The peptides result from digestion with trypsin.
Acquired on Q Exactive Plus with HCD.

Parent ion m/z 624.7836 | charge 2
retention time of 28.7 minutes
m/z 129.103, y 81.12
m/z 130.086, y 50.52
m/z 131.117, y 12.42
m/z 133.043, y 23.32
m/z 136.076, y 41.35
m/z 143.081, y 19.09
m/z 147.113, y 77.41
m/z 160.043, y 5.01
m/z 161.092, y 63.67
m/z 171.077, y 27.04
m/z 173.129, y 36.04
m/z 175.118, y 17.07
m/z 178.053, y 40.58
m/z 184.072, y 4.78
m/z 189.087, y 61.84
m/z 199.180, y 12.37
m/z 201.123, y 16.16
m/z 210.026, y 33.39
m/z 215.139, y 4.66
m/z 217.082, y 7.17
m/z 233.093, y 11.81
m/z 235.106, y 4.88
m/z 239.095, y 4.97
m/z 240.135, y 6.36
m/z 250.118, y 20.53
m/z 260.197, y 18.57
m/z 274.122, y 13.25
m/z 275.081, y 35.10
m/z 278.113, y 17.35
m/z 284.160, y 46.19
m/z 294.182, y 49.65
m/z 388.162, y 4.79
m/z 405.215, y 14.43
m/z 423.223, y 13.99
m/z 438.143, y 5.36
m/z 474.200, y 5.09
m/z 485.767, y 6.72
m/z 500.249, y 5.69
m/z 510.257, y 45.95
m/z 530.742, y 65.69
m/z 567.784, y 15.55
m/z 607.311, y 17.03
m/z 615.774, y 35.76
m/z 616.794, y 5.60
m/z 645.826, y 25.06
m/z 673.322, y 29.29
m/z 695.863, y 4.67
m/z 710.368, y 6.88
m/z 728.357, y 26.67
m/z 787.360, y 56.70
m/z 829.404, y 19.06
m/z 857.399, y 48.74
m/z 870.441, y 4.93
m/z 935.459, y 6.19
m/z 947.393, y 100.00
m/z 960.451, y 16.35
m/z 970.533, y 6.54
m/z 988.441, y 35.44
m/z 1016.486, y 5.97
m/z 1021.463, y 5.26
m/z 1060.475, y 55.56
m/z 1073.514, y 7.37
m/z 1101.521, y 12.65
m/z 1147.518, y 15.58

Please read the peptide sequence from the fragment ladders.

With m/z 624.7836 and charge 2+, the precursor has a neutral mass of 1247.553 Da.

y series from the C-terminal end, starting value H2O + H+ (19.018):
y1 147.113: +128.095 = K
y2 294.182: +147.069 = F
y3 423.223: +129.041 = E
y4 510.257: +87.034 = S
y5 673.322: +163.065 = Y
y6 787.360: +114.038 = N
y7 947.393: +160.033 = C(+57.02)
y8 1060.475: +113.082 = L/I
y9 1147.518: +87.043 = S
Final y -> MH+: 101.04 = T

The peptide in the match is TSLC(cam)NYSEFK, at 1247.549 Da by calculation. Note that the steps do not separate L from I.

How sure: confident
Annotation: 147.113 (y1); 294.182 (y2); 423.223 (y3); 510.257 (y4); 673.322 (y5); 787.360 (y6); 947.393 (y7); 474.200 (y7^2+); 1060.475 (y8); 530.742 (y8^2+); 1147.518 (y9); 189.087 (b2); 129.103 (y1-H2O); 130.086 (y1-NH3); 405.215 (y3-H2O); 171.077 (b2-H2O); 284.160 (b3-H2O); 161.092 (a2); 615.774 (parent-H2O^2+); 173.129 (int. SL-CO); 201.123 (int. SL); 217.082 (int. SE); 250.118 (int. NY-CO); 274.122 (int. LC(cam)); 275.081 (int. C(cam)N); 278.113 (int. NY); 388.162 (int. LC(cam)N); 438.143 (int. C(cam)NY); 133.043 (imm(C(cam))); 136.076 (imm(Y))
Likely interfering peptide: IDRDVEEMLK [z=2] - 260.197 (y2); 500.249 (b4); 728.357 (b6); 857.399 (b7); 988.441 (b8); 1101.521 (b9)